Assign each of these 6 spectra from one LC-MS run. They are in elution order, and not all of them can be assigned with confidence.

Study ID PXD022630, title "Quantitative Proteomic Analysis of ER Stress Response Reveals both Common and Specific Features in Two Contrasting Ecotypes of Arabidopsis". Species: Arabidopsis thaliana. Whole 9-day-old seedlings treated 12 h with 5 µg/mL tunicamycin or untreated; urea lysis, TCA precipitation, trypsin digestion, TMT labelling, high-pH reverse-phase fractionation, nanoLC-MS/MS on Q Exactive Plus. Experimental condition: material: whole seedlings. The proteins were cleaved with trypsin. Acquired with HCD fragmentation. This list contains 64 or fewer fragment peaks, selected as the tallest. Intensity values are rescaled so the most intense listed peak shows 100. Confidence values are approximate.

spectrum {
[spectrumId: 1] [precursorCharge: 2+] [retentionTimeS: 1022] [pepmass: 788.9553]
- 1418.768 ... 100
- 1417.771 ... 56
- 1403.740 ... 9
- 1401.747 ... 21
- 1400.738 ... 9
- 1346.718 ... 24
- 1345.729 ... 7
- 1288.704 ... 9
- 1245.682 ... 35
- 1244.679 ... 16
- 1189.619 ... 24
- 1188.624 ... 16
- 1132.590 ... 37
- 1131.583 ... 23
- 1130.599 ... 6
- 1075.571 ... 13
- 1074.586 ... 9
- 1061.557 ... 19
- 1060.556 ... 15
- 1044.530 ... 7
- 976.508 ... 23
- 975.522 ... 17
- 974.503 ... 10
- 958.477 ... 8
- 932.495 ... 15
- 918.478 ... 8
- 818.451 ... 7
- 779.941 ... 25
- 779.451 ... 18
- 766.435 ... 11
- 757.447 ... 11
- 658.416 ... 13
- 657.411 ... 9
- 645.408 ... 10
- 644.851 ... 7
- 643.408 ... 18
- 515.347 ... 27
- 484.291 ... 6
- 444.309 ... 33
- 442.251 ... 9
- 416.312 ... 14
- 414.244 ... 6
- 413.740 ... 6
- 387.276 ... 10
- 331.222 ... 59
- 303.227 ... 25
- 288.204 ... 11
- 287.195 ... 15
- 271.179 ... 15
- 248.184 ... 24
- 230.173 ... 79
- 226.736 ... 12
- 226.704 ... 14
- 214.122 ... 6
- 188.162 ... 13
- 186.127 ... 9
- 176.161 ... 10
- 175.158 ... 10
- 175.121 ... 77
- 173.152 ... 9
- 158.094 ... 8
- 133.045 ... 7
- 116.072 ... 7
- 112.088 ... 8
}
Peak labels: [(175.121, "y1"), (288.204, "y2"), (387.276, "y3"), (658.416, "y6"), (818.451, "y7"), (932.495, "y8"), (1060.556, "y9"), (1131.583, "y10"), (1244.679, "y11"), (331.222, "b1"), (444.309, "b2"), (515.347, "b3"), (643.408, "b4"), (757.447, "b5"), (974.503, "b7"), (1188.624, "b9"), (1400.738, "b11"), (158.094, "y1-NH3"), (271.179, "y2-NH3"), (484.291, "y4-H2O"), (303.227, "a1"), (416.312, "a2"), (779.451, "parent-NH3^2"), (112.088, "Imm-R-NH3"), (133.045, "Imm-C(cam)"), (230.173, "tag ion"), (779.941, "parent-NH3^2 isotope"), (975.522, "b7 isotope"), (1061.557, "y9 isotope"), (1132.590, "y10 isotope"), (1189.619, "b9 isotope"), (1245.682, "y11 isotope"), (1401.747, "b11 isotope")]
First choice: [+229.1629]-TLAQNC[+57.0215]GVN[+0.9840]VIR with an M+2 precursor [60%]; alternatively [+229.1629]-TLAQNC[+57.0215]GVNVIR with an M+3 precursor [25%]; alternatively [+229.1629]-TLAQN[+0.9840]C[+57.0215]GVNVIR with an M+2 precursor [5%]

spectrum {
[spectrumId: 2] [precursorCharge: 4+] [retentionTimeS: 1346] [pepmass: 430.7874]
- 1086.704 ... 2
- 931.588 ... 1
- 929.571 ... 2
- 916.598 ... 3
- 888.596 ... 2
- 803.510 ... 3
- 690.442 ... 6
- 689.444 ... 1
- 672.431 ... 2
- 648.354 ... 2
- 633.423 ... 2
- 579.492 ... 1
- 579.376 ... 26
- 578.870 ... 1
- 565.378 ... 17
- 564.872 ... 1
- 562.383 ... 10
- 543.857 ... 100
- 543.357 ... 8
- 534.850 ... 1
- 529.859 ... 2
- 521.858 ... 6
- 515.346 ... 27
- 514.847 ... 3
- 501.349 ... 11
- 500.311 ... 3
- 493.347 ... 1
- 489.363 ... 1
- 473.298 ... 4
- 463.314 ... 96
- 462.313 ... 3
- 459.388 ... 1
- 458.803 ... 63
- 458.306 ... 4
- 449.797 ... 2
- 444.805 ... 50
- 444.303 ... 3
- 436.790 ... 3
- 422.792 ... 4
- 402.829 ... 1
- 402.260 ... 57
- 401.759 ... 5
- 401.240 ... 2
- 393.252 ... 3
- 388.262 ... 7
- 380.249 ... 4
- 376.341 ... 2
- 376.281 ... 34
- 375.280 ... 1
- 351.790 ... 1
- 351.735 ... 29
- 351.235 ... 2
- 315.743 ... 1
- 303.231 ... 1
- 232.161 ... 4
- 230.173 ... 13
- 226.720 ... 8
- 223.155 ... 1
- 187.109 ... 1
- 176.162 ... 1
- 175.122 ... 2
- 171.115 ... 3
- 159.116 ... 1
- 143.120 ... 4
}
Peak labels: [(376.281, "y1"), (463.314, "y2"), (232.161, "y2^2"), (562.383, "y3"), (633.423, "y4"), (690.442, "y5"), (351.735, "b2^2"), (803.510, "b3"), (402.260, "b3^2"), (916.598, "b4"), (458.803, "b4^2"), (515.346, "b5^2"), (1086.704, "b6"), (543.857, "b6^2"), (579.376, "b7^2"), (672.431, "b9^2"), (223.155, "y2-H2O^2"), (393.252, "b3-H2O^2"), (449.797, "b4-H2O^2"), (534.850, "b6-H2O^2"), (888.596, "a4"), (143.120, "int(IG-CO)"), (159.116, "int(VS-CO)"), (171.115, "int(IG)"), (187.109, "int(VS)"), (230.173, "tag ion")]
First choice: [+229.1629]-K[+229.1629]DTIIGAVSK[+229.1629] with an M+1 precursor [99%]
Modifications: a TMT 6/10/11-plex tag on the N-terminus, a TMT 6/10/11-plex tag on K1 and a TMT 6/10/11-plex tag on K10
Intensity explained: 74%

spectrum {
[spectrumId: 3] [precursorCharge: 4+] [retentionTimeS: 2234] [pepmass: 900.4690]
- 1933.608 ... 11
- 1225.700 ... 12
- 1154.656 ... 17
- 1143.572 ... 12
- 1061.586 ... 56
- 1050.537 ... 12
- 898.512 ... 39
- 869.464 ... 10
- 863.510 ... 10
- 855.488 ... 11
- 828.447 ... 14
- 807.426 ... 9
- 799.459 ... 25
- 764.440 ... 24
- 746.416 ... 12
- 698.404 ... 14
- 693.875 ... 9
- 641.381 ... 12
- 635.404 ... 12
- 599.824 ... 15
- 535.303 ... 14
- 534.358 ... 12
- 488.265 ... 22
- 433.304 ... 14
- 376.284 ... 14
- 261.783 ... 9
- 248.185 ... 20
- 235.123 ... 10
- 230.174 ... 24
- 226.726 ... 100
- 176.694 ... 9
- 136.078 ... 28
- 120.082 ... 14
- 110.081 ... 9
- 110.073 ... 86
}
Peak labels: [(376.284, "y1"), (433.304, "y2"), (534.358, "y3"), (635.404, "y4"), (764.440, "y5"), (863.510, "y6"), (1154.656, "y9"), (1225.700, "y10"), (807.426, "y13^2"), (1143.572, "y18^2"), (488.265, "b2"), (698.404, "b4"), (799.459, "b5"), (898.512, "b6"), (1061.586, "b7"), (599.824, "b8^2"), (746.416, "y5-H2O"), (235.123, "int(PH)"), (110.073, "Imm-H"), (136.078, "Imm-Y"), (230.174, "tag ion")]
First choice: [+229.1629]-EEPITVYHIGNEWWDLC[+57.0215]AGPHVETTGK[+229.1629] with an M+2 precursor [90%]; alternatively [+229.1629]-EEPITVYHIGN[+0.9840]EWWDLC[+57.0215]AGPHVETTGK[+229.1629] with an M+1 precursor [5%]
Modifications: a TMT 6/10/11-plex tag on the N-terminus, carbamidomethylation on C17 and a TMT 6/10/11-plex tag on K27
Intensity explained: 65%

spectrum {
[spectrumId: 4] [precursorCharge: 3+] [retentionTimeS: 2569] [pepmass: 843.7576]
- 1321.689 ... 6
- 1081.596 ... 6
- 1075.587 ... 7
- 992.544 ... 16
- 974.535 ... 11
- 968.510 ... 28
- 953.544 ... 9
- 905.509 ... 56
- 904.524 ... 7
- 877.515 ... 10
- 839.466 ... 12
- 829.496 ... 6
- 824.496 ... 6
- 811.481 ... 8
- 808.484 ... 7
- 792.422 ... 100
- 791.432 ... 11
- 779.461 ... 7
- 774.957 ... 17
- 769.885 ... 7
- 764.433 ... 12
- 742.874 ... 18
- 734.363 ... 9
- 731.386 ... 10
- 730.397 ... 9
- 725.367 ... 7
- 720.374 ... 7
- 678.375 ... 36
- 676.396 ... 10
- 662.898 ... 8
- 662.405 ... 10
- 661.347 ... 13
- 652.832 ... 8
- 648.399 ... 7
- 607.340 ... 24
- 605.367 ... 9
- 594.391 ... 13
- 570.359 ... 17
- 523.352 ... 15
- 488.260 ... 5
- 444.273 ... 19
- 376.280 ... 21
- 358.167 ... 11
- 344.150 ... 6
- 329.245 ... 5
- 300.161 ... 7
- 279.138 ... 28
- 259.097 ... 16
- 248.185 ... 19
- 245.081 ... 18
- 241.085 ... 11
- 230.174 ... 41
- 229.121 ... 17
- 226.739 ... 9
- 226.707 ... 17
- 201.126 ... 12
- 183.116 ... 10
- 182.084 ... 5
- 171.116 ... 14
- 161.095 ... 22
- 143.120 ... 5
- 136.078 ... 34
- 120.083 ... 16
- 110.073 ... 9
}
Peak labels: [(161.095, "y2"), (329.245, "b1"), (444.273, "b2"), (607.340, "b3"), (678.375, "b4"), (792.422, "b5"), (905.509, "b6"), (992.544, "b7"), (1321.689, "b10"), (661.347, "b4-NH3"), (974.535, "b7-H2O"), (1075.587, "b8-H2O"), (764.433, "a5"), (877.515, "a6"), (300.161, "int(ALD)"), (344.150, "int(DEV)"), (358.167, "int(LDE)"), (136.078, "Imm-Y"), (230.174, "tag ion")]
First choice: [+229.1629]-VN[+0.9840]YANISTNNYALDEVEEVAA [90%]
Modifications: a TMT 6/10/11-plex tag on the N-terminus and deamidation on N2
Precursor error: +15.3 ppm
Intensity explained: 46%

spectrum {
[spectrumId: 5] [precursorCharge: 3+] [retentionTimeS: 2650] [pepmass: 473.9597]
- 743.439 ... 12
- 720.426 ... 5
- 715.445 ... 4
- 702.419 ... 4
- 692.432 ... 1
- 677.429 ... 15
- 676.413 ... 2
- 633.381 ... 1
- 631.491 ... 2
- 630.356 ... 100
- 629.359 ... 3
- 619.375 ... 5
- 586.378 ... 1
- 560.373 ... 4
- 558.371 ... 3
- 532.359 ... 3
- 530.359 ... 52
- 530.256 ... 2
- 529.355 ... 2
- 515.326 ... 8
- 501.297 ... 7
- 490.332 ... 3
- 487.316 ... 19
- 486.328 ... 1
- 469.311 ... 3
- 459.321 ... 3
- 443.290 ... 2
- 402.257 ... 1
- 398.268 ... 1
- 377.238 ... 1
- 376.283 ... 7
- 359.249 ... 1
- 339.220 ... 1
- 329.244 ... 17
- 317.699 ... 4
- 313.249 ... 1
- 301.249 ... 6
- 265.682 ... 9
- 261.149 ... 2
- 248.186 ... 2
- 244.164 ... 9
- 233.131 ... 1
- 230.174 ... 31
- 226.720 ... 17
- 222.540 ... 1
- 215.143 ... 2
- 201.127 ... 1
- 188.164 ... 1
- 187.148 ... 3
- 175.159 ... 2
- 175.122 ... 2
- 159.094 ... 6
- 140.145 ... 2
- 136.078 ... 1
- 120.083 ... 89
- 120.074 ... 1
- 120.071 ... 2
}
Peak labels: [(376.283, "y1"), (459.321, "y2"), (530.359, "y3"), (265.682, "y3^2"), (677.429, "y4"), (339.220, "y4^2"), (329.244, "b1"), (515.326, "b2"), (630.356, "b3"), (743.439, "b4"), (301.249, "a1"), (715.445, "a4"), (120.083, "Imm-F"), (159.094, "Imm-W"), (230.174, "tag ion")]
First choice: [+229.1629]-VWDLFAT[-18.0106]K[+229.1629] [90%]
Modifications: a TMT 6/10/11-plex tag on the N-terminus, dehydration on T7 and a TMT 6/10/11-plex tag on K8
Precursor error: +17.2 ppm
Intensity explained: 73%

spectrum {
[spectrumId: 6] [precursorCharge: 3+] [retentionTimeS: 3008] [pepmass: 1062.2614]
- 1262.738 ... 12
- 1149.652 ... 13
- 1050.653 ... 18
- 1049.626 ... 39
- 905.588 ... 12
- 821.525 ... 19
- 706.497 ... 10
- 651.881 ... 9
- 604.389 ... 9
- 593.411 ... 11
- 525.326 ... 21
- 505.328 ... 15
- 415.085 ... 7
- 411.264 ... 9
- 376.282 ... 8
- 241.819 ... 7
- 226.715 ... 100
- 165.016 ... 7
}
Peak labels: [(376.282, "y1"), (505.328, "y2"), (604.389, "y3"), (905.588, "y6"), (1149.652, "y8"), (1262.738, "y9"), (593.411, "b3"), (706.497, "b4"), (821.525, "b5"), (411.264, "b5^2"), (1049.626, "b7"), (525.326, "b7^2"), (651.881, "b10-H2O^2")]
First choice: [+229.1629]-LHIIDLDPSSVTTGGWLEDTSLVEK[+229.1629] with an M+1 precursor [90%]
Modifications: a TMT 6/10/11-plex tag on the N-terminus and a TMT 6/10/11-plex tag on K25
Intensity explained: 57%